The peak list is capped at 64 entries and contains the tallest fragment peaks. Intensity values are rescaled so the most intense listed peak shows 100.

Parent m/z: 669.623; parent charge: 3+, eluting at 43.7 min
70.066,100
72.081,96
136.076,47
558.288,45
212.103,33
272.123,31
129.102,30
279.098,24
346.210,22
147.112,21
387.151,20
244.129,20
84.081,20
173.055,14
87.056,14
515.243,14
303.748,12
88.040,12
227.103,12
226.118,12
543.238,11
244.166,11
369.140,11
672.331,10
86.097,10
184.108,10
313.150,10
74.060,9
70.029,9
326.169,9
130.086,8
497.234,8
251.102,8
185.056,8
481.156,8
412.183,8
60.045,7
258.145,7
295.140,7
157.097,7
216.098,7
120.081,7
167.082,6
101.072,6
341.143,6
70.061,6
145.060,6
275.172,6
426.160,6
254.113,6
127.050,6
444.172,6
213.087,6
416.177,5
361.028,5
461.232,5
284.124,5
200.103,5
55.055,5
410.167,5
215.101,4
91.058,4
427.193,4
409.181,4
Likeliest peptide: N[+0.9840]GVDGVYDSDPNTNPDAQK
Confidence in the match: confident
Modifications: deamidation on N1 | Formula: C82H123N23O36 | Bonds covered: 11 of 18 | Organism: Fructobacillus tropaeoli | Stretches of unproven order: N1-G2, Y7-T13
Peak identities: 60.045 -> imm S, 70.066 -> imm P, 72.081 -> imm V, 74.060 -> y_1++, 84.081 -> imm K-NH3, 87.056 -> imm N, 88.040 -> a_1, 101.072 -> imm Q, 129.102 -> y_1-H2O, 130.086 -> y_1-NH3, 136.076 -> imm Y, 145.060 -> a_2, 147.112 -> y_1, 157.097 -> internal GV, 173.055 -> b_2, 184.108 -> internal PN-CO, 200.103 -> internal AQ, 212.103 -> internal PN, 213.087 -> internal DP, 215.101 -> internal VD, 216.098 -> internal NT, 244.129 -> a_3, 251.102 -> internal YD-CO, 254.113 -> b_3-H2O, 258.145 -> y_2-NH3, 272.123 -> b_3, 275.172 -> y_2, 279.098 -> internal YD, 284.124 -> internal PDA, 295.140 -> internal PNT-H2O, 313.150 -> internal PNT, 346.210 -> y_3, 369.140 -> b_4-H2O, 387.151 -> b_4, 412.183 -> internal PDAQ, 416.177 -> a_5, 426.160 -> b_5-H2O, 427.193 -> internal PNTN, 444.172 -> b_5, 461.232 -> y_4, 481.156 -> internal YDSD, 515.243 -> a_6, 543.238 -> b_6, 558.288 -> y_5, 672.331 -> y_6

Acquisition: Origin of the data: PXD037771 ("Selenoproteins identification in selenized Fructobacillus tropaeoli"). Sample origin: Fructobacillus tropaeoli. Digestion: trypsin. For these measurements the instrument was Q Exactive HF and fragmentation was done by HCD.